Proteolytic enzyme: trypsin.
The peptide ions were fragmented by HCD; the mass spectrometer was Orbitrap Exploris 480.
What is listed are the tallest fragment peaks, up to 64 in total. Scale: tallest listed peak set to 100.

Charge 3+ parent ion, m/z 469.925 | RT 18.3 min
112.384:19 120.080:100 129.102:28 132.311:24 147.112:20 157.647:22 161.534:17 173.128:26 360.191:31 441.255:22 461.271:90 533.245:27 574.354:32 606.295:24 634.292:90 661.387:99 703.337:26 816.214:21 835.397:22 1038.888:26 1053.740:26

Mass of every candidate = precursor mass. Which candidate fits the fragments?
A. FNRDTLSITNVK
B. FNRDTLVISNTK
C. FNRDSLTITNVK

Answer: A
Matches (b and y ions) = 6 for A, 4 for B and 4 for C.

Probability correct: 99%
Annotation: [(120.08, "immonium F"), (129.10, "y1-H2O"), (147.11, "y1"), (461.27, "y4"), (533.25, "b4"), (574.35, "y5"), (606.30, "a5"), (634.29, "b5"), (661.39, "y6")]